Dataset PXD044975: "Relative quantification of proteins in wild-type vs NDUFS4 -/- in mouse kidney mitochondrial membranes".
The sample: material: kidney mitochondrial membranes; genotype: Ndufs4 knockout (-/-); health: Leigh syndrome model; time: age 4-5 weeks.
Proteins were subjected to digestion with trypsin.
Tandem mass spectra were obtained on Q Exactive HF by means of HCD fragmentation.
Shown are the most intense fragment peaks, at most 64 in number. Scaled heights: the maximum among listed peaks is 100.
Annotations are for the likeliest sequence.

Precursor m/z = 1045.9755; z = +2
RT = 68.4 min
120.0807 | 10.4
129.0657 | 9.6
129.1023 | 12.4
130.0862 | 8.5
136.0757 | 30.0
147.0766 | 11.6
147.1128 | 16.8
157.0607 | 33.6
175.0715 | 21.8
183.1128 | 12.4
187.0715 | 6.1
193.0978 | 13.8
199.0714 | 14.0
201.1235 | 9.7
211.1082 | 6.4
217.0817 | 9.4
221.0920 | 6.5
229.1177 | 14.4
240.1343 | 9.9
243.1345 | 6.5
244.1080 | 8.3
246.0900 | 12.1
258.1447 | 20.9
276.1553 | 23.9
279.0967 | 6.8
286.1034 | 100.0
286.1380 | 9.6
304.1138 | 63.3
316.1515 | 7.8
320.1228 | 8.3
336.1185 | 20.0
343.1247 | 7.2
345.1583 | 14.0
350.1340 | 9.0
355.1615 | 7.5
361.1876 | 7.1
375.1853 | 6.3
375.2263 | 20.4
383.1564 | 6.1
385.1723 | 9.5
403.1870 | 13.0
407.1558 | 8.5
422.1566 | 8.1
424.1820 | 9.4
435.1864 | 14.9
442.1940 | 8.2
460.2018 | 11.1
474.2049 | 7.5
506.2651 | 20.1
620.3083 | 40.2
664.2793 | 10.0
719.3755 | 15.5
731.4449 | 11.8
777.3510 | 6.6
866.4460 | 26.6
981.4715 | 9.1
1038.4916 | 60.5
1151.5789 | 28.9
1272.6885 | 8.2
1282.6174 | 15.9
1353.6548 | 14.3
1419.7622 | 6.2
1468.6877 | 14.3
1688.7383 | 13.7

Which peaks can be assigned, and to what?
147.1128 y1; 276.1553 y2; 375.2263 y3; 506.2651 y4; 620.3083 y5; 719.3755 y6; 866.4460 y7; 981.4715 y8; 1038.4916 y9; 1151.5789 y10; 1282.6174 y11; 1353.6548 y12; 1468.6877 y13; 175.0715 b2; 304.1138 b3; 403.1870 b4; 460.2018 b5; 129.1023 y1-H2O; 130.0862 y1-NH3; 258.1447 y2-H2O; 157.0607 b2-H2O; 286.1034 b3-H2O; 385.1723 b4-H2O; 442.1940 b5-H2O; 147.0766 a2; 375.1853 a4; 187.0715 int(DA); 193.0978 int(GY-CO); 199.0714 int(SE-H2O); 201.1235 int(EV-CO); 211.1082 int(EV-H2O); 217.0817 int(SE); 221.0920 int(GY); 229.1177 int(EV); 246.0900 int(NM); 279.0967 int(YD); 286.1380 int(EVG); 316.1515 int(SEV); 320.1228 int(GDF); 336.1185 int(GYD); 345.1583 int(VNM); 350.1340 int(YDA); 361.1876 int(FVN); 407.1558 int(GYDA); 435.1864 int(VGYD); 474.2049 int(NMVE); 120.0807 imm(F); 136.0757 imm(Y)

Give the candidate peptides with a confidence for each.
SSEVGYDAMLGDFVNMVEK [high, 99%]

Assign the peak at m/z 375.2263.
It is y3 at m/z 375.2263: the last 3 residues (VEK), charge 1+.

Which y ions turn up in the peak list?
y1, y2, y3, y4, y5, y6, y7, y8, y9, y10, y11, y12 and y13.

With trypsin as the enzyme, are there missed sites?
No missed sites.